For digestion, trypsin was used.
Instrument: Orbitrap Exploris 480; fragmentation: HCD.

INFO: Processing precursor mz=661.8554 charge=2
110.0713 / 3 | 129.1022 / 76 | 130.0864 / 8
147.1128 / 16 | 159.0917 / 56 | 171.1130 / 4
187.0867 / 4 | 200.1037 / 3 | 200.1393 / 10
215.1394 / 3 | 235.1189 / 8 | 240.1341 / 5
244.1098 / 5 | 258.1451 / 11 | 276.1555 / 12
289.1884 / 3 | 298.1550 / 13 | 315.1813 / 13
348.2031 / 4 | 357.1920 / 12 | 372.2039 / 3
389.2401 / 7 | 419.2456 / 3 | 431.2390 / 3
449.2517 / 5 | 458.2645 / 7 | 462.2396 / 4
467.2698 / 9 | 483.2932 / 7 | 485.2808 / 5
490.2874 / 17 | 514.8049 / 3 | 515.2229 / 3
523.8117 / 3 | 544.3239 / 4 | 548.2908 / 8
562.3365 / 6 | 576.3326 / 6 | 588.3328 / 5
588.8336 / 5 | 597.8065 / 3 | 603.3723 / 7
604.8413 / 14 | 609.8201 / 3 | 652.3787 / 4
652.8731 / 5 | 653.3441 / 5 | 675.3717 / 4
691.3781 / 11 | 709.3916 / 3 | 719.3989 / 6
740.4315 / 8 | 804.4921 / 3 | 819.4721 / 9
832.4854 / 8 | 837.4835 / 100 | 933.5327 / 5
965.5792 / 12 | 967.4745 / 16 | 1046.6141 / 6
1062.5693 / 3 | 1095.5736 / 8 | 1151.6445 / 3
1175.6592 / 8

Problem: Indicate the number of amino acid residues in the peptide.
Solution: 9 residues in total.

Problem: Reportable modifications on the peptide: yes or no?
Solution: None to report.

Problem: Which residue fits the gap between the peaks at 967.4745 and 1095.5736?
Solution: Observed difference: 128.0991. Matching residue: lysine (K). Residue mass: 128.0950.

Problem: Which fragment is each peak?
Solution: 129.1022 = y(1)-H2O, 130.0864 = y(1)-NH3, 147.1128 = y(1), 159.0917 = imm. W, 200.1393 = a(2), 548.2908 = y(7)++, 653.3441 = precursor-NH3++, 675.3717 = y(4), 967.4745 = y(6), 1095.5736 = y(7)

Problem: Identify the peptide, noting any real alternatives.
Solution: NLKEYWWRK [99%]
Further peaks fit a co-eluting peptide: LGWKPHITLEK [z=2] - 171.1130 = b(2), 276.1555 = y(2), 357.1920 = b(3), 389.2401 = y(3), 490.2874 = y(4), 603.3723 = y(5), 719.3989 = b(6), 740.4315 = y(6), 832.4854 = b(7), 837.4835 = y(7), 933.5327 = b(8), 965.5792 = y(8), 1046.6141 = b(9), 1175.6592 = b(10)